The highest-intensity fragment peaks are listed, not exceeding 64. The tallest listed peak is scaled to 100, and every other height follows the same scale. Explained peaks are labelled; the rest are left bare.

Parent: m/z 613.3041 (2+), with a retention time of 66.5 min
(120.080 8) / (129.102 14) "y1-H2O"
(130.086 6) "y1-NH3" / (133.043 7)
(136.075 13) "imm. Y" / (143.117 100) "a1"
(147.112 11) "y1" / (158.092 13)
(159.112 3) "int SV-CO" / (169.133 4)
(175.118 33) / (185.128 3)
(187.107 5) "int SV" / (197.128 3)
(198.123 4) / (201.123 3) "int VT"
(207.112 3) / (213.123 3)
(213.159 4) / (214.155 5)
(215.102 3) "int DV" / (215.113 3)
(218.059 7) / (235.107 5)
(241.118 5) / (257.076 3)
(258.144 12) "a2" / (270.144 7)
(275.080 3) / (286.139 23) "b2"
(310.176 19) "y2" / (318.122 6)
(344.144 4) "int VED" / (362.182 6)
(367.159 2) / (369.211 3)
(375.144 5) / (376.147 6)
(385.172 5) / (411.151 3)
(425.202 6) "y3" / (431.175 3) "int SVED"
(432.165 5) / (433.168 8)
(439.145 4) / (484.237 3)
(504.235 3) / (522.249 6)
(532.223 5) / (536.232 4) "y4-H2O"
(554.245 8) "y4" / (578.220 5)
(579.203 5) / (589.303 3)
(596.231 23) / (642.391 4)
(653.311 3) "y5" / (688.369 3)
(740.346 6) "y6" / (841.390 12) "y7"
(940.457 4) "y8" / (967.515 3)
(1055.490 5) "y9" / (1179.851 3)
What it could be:
  [Carbamidomethyl]-LDVTSVEDYK (prob. 0.85)
PTMs: carbamidomethylation on the N-terminus
Elemental formula: C53H84N12O21
Monoisotopic mass: 1224.5874 Da
Mass error: +5.1 ppm
Matched intensity: 53%
Species: Homo sapiens

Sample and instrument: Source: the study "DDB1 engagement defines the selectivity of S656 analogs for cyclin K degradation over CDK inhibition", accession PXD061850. The biological source of the sample is Homo sapiens. The proteins underwent trypsin digestion. Spectra from Q Exactive HF, fragmentation method HCD.